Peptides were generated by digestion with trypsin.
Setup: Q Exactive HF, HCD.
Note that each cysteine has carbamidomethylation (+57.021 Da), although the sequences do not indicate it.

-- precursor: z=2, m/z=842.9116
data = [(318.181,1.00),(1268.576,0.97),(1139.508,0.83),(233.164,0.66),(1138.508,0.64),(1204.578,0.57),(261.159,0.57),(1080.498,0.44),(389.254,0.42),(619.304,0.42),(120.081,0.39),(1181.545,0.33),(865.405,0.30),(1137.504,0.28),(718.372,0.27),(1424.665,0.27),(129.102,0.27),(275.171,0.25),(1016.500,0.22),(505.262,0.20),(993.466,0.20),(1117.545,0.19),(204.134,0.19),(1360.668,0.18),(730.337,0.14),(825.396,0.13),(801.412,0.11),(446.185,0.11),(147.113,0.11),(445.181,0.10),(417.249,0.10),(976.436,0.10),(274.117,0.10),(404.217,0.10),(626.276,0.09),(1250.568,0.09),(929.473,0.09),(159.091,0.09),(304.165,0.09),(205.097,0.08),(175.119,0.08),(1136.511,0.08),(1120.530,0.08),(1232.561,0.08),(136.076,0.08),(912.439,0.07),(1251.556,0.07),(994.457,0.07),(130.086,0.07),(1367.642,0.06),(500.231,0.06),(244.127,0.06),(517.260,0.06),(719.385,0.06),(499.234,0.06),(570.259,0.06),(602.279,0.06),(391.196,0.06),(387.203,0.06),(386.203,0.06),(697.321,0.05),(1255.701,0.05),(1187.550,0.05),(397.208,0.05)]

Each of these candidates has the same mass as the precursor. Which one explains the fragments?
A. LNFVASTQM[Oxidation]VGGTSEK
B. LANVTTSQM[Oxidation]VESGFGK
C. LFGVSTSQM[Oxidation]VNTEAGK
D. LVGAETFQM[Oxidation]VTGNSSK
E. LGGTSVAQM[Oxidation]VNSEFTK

It is C, LFGVSTSQM[Oxidation]VNTEAGK. Ion matches (b and y): 1 for A, 2 for B, 17 for C, 3 for D and 1 for E.

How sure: 99%
Peak labels: 120.08 is immonium F; 129.10 is y1-H2O; 130.09 is y1-NH3; 147.11 is y1; 204.13 is y2; 205.10 is FG internal; 233.16 is a2; 244.13 is GVS internal; 261.16 is b2; 275.17 is y3; 304.17 is FGV internal; 318.18 is b3; 386.20 is y4-H2O; 389.25 is a4; 391.20 is FGVS internal; 404.22 is y4; 417.25 is b4; 505.26 is y5; 602.28 is y6-NH3; 619.30 is y6; 626.28 is y12-NH3++; 718.37 is y7; 801.41 is y8-CH4SO; 865.41 is y8; 929.47 is y9-CH4SO; 976.44 is y9-NH3; 993.47 is y9; 1016.50 is y10-CH4SO; 1080.50 is y10; 1117.55 is y11-CH4SO; 1181.55 is y11; 1204.58 is y12-CH4SO; 1250.57 is y12-H2O; 1251.56 is y12-NH3; 1268.58 is y12; 1360.67 is y14-CH4SO; 1367.64 is y13; 1424.67 is y14